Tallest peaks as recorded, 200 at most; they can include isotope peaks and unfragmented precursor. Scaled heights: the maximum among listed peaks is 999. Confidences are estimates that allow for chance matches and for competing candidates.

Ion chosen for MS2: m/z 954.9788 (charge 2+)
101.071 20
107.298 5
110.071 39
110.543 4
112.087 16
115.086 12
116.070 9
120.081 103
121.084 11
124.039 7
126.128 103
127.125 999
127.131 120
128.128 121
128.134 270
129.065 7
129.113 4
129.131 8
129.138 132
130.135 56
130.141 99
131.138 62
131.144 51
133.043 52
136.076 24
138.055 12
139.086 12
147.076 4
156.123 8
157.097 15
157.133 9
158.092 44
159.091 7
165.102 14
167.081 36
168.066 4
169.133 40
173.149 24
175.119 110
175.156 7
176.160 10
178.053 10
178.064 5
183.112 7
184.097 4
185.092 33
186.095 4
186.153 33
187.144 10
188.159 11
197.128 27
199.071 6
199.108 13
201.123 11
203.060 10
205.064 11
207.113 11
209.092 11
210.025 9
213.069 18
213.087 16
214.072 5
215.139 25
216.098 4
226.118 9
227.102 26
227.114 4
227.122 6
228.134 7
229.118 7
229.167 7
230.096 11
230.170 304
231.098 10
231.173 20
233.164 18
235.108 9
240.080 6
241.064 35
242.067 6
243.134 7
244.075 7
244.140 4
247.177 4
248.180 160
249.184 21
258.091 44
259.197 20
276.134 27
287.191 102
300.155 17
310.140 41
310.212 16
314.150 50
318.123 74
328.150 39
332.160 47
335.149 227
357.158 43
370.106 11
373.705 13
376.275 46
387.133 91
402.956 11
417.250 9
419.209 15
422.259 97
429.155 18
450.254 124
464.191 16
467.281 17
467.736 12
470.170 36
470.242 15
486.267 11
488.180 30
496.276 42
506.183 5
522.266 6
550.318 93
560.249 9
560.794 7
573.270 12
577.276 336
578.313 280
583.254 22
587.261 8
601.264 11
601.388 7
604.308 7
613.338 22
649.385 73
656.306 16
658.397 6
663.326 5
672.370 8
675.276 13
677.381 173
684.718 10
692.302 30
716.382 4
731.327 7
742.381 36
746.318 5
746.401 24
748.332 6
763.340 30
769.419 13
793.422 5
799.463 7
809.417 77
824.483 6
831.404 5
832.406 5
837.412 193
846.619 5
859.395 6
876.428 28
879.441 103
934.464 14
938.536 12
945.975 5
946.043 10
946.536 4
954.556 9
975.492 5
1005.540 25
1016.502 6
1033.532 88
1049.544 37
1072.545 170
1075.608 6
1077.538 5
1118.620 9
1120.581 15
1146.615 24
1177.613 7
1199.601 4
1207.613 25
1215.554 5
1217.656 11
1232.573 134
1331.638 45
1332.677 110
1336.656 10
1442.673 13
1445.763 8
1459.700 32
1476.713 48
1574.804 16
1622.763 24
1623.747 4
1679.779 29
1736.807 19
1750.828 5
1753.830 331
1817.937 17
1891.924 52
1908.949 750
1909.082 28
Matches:
1. [+229.1629]-GYQVC[+57.0215]PVLADIEC[+57.0215]R [near certain, 99%]
Mods: a TMT 6/10/11-plex tag on the N-terminus, carbamidomethylation on C5 and carbamidomethylation on C13 | Molecular formula: C79[13C]4H134N21[15N]O25S2 | Error: -0.3 ppm | Backbone bonds with an ion: 13 of 13 | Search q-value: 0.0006 | Protein match: Mucin-5B (MUC5B, Q9HC84) | Stretches of unproven order: none
Marked peaks: imm(Q) 101.07, imm(R-NH3) 112.09, reporter 126.13, reporter 127.13, reporter 127.13, reporter 128.13, reporter 128.13, imm(R) 129.11, reporter 129.13, reporter 129.14, reporter 130.14, reporter 130.14, reporter 131.14, reporter 131.14, imm(C(cam)) 133.04, imm(Y) 136.08, y1-NH3 158.09, internal-PV-CO 169.13, y1 175.12, internal-PV 197.13, internal-DI-CO 201.12, internal-IE-CO 215.14, internal-QV 228.13, internal-DI 229.12, internal-C[+57.0215]P-CO 230.10, intact tag 230.17, intact tag M+1 231.17, internal-IE 243.13, internal-C[+57.0215]P 258.09, a1 259.20, b1 287.19, internal-LAD 300.16, internal-PVL 310.21, y2-NH3 318.12, y2 335.15, internal-VC[+57.0215]P 357.16, a2 422.26, b2 450.25, y3 464.19, internal-C[+57.0215]PVL 470.24, internal-PVLAD 496.28, a3 550.32, y4-NH3 560.25, y4 577.28, b3 578.31, a4 649.39, y5-NH3 675.28, b4 677.38, y5 692.30, y6-NH3 746.32, y6 763.34, a5 809.42, b5 837.41, y7-NH3 859.40, y7 876.43, b6 934.46, prec-H2O++ 945.98, y8 975.49, a7 1005.54, b7-NH3 1016.50, b7 1033.53, y9 1072.55, a8 1118.62, b8 1146.62, y10-NH3 1215.55, b9 1217.66, y10 1232.57, y11 1331.64, b10 1332.68, y12-NH3 1442.67, b11 1445.76, y12 1459.70, b12 1574.80, y13 1622.76, prec 1908.95

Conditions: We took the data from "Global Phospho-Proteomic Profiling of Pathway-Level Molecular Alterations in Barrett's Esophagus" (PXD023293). The specimen is from Homo sapiens. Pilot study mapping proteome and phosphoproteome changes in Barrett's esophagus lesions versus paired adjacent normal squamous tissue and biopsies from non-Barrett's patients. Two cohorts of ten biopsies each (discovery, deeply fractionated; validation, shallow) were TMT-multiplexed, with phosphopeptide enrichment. Recorded for this sample: material: esophageal biopsy; multiplexed: Barrett's esophagus, paired adjacent normal and non-Barrett's control biopsies. Protease: trypsin. Acquisition instrument: Q Exactive HF-X. Fragment m/z values are singly charged equivalents where a charge could be assigned, and as recorded otherwise.